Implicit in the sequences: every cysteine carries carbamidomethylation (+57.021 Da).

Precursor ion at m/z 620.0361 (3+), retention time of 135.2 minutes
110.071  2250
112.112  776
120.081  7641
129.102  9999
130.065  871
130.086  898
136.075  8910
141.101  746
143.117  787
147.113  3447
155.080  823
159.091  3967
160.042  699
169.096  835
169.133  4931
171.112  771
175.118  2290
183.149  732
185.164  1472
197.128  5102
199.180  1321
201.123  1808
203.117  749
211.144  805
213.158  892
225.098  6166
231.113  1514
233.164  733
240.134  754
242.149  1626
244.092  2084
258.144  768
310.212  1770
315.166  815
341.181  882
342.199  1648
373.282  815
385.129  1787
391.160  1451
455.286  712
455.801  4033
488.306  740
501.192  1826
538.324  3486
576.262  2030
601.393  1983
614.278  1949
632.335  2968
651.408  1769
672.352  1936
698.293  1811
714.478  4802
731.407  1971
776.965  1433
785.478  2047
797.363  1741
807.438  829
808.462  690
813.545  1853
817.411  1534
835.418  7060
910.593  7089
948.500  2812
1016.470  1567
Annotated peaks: 147.11 is y1; 373.28 is y3; 488.31 is y4; 601.39 is y5; 714.48 is y6; 813.55 is y7; 910.59 is y8; 455.80 is y8^2; 258.14 is b2; 672.35 is b6; 835.42 is b7; 948.50 is b8; 129.10 is y1-H2O; 130.09 is y1-NH3; 240.13 is b2-H2O; 817.41 is b7-H2O; 310.21 is internal LPV; 342.20 is internal EIV; 455.29 is internal ILDI; 538.32 is internal PVILD; 651.41 is internal PVILDI; 136.08 is Y immonium
ID: KEIVDSYLPVILDIIK, confident, 99%
Modified residues: none
Monoisotopic mass: 1857.0863 Da
Backbone bonds with an ion: 10 of 15
Neutral mass: 1857.086 Da
Termini: one end was not made by the enzyme

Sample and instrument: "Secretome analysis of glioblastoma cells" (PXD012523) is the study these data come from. Sample from Homo sapiens. Recorded for this sample: strain: LN308 glioblastoma cell line; material: conditioned medium (secretome); medium: serum-free DMEM; extract: ethanol-precipitated proteins, tryptic digest. Peptides were produced with trypsin as the protease. Measured on Q Exactive (HCD).